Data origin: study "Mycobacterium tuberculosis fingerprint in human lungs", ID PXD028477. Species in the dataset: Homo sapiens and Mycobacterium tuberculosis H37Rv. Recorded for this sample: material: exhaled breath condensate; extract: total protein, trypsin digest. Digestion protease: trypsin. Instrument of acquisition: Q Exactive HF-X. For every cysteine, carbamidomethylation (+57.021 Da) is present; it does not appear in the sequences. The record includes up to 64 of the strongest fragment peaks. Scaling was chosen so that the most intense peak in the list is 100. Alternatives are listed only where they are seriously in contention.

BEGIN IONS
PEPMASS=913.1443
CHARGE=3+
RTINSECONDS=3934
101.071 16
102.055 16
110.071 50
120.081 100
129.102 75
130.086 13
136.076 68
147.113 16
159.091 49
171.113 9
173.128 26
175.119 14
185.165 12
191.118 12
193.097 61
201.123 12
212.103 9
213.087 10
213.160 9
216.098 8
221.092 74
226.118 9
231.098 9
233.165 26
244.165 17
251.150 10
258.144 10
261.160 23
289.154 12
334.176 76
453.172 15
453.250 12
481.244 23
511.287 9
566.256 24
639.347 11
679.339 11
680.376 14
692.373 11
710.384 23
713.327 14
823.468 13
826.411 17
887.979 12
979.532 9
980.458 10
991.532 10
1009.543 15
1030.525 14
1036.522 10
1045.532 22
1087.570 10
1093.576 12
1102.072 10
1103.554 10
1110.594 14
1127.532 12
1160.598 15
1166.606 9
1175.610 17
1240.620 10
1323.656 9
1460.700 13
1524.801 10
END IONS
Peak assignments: no ion series assigned
Interpretation: none found